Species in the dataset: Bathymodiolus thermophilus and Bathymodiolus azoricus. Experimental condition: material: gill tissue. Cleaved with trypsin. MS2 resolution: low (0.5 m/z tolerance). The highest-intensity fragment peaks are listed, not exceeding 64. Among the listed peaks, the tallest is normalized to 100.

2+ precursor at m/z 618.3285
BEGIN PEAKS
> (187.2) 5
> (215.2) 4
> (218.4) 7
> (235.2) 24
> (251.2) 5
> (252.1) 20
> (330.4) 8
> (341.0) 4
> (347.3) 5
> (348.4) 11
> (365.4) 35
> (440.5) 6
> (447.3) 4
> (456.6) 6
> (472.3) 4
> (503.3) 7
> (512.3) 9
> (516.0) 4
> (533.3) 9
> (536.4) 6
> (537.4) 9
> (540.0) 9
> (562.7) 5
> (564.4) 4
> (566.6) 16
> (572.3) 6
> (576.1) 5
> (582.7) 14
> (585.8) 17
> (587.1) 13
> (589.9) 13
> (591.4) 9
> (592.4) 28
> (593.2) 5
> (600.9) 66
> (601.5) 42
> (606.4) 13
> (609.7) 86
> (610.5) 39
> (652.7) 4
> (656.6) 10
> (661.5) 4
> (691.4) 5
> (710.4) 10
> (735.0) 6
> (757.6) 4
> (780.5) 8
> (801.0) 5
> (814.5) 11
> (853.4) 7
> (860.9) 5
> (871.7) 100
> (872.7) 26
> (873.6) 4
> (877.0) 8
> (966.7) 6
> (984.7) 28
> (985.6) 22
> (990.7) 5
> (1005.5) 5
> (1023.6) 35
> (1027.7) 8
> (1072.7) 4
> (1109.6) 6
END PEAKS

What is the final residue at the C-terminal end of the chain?
Lysine (K).

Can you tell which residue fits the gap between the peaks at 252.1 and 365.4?
Taking the difference yields 113.3, in agreement with leucine or isoleucine (L/I), residue mass 113.1.

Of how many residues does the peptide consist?
Length: 12 residues.

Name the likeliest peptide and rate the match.
NHLGGTAPNQVK
Assignment confidence: 99%

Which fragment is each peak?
{"b2-NH3+": 235.2, "b2+": 252.1, "b3-H2O+": 347.3, "b3-NH3+": 348.4, "b3+": 365.4, "p-H2O++": 609.7, "y6+": 656.6, "y7+": 757.6, "y8+": 814.5, "y9+": 871.7, "y9+ iso1": 872.7, "y10-H2O+": 966.7, "y10+": 984.7, "y10+ iso1": 985.6, "b10+": 990.7, "b11-NH3+": 1072.7}